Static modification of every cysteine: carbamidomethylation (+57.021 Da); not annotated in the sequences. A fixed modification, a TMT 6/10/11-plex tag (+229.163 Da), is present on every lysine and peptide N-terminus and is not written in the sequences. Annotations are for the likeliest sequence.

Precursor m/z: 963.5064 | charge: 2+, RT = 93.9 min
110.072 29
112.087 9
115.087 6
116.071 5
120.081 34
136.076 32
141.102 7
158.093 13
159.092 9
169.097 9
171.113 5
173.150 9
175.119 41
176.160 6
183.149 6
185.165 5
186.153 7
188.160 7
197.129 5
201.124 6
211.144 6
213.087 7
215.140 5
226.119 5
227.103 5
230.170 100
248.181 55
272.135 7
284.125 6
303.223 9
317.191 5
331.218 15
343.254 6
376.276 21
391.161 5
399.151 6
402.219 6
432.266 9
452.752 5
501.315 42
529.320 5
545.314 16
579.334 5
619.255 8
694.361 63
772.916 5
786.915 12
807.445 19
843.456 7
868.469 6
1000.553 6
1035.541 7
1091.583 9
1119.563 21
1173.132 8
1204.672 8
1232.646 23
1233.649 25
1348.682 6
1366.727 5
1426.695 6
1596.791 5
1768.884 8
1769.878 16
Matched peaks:
- 175.12: y1
- 501.32: y5
- 1119.56: y11
- 1232.65: y12
- 331.22: b1
- 432.27: b2
- 579.33: b3
- 694.36: b4
- 807.45: b5
- 1035.54: b7
- 158.09: y1-NH3
- 272.14: y3-NH3
- 303.22: a1
- 391.16: internal FGAD
- 619.26: internal PMFGAD
- 112.09: imm. R-NH3
- 120.08: imm. F
- 230.17: intact tag
- 1233.65: y12 isotope
Likeliest peptide: TTFDLPMFGADLVGGR (99%)
Mods: only the fixed ones
Molecular formula: C84[13C]4H137N20[15N]O25S
Theoretical neutral mass: 1924.9920 Da
Precursor mass error: +3.3 ppm
Bond coverage: 8 of 15
Order not fixed by the main ion series: P6-M7, F8-D11, L12-G15

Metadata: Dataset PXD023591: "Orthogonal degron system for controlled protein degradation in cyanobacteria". Sample origin: Synechococcus elongatus PCC 7942 = FACHB-805. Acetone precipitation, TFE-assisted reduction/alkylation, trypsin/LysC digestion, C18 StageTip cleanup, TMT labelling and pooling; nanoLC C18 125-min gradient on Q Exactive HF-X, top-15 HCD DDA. The sample: strain: PCC 7942; method: TMT labelling, nanoLC-MS/MS Q Exactive HF-X, HCD DDA; mixed conditions: uninduced, 2 h induced, 4 h induced degron system (3 replicates each). Proteolytic enzyme: trypsin.